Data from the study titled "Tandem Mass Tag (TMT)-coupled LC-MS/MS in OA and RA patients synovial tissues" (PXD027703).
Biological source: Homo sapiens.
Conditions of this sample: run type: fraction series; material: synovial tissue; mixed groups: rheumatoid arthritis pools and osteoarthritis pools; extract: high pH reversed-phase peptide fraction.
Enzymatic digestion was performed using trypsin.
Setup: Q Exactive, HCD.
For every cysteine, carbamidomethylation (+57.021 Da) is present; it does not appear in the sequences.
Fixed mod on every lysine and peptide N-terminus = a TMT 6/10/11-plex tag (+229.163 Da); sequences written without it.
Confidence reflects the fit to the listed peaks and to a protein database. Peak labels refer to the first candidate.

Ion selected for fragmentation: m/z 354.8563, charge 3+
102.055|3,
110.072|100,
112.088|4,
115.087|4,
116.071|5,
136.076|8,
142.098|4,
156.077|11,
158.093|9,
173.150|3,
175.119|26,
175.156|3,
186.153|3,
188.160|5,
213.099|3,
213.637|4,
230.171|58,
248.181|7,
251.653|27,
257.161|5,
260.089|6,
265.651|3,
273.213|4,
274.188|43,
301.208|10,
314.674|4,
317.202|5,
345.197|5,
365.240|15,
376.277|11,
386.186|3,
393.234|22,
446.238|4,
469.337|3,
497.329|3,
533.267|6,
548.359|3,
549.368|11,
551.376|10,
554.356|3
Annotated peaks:
110.072 → imm(H)
112.088 → imm(R-NH3)
136.076 → imm(Y)
158.093 → y1-NH3
175.119 → y1
230.171 → intact tag
257.161 → y2-NH3
260.089 → SGD internal
265.651 → b2²⁺
274.188 → y2
365.240 → a1
386.186 → b5-H2O²⁺
393.234 → b1
446.238 → y4
533.267 → y5
Proposed peptide: YHSGDVR
Probability correct: 0.99
Competing matches: nothing close
Mods: only the fixed ones | Share of listed intensity explained: 67% | Protein: Prostaglandin F2 receptor negative regulator (PTGFRN, Q9P2B2) | Position in protein: 215-221 | Taxon: Homo sapiens